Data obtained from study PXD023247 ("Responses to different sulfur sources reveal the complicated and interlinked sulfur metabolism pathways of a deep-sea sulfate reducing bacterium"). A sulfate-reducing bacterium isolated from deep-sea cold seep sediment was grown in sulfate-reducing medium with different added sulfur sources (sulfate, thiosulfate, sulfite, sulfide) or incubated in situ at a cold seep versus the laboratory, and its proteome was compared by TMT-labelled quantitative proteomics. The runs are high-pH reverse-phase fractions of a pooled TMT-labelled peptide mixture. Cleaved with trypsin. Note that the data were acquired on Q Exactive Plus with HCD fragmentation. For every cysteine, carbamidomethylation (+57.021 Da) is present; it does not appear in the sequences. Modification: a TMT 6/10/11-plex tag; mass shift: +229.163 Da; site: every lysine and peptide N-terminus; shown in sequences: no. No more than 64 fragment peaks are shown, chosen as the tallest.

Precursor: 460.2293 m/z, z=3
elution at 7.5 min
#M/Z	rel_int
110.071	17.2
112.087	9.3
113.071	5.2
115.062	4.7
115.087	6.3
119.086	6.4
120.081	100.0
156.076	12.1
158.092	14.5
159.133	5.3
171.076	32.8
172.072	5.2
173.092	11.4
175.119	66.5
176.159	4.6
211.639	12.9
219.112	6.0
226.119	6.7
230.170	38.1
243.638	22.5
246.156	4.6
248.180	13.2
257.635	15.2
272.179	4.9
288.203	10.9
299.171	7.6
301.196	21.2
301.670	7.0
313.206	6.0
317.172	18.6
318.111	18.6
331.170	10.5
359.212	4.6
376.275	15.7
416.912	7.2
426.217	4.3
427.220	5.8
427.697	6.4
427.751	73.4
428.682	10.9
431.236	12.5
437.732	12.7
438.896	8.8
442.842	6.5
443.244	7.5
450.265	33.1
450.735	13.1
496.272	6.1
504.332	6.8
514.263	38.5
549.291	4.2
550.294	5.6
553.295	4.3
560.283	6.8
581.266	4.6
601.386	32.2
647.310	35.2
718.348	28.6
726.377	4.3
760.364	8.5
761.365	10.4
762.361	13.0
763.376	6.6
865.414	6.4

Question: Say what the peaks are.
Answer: immonium H at 110.071 | immonium R-NH3 at 112.087 | immonium F at 120.081 | y1-NH3 at 158.092 | y1 at 175.119 | intact tag at 230.170 | b2^2 at 257.635 | b3^2 at 331.170 | y3 at 431.236 | parent-CH4SO^3 at 438.896 | b2-CH4SO at 450.265 | b2 at 514.263 | y4 at 560.283 | y5 at 647.310 | y6 at 718.348 | y7 at 865.414

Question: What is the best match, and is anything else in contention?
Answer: M[Oxidation]HFASEQQR
Estimated probability: 98%

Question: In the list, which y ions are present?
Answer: y1, y3, y4, y5, y6 and y7.

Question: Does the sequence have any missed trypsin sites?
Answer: Missed sites: 0.

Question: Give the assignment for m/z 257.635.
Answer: The peak at m/z 257.635 belongs to b2^2, i.e. the first 2 residues (MH), charge 2+.

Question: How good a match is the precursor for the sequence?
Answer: The theoretical m/z is 460.2294, which gives an error of -0.1 ppm.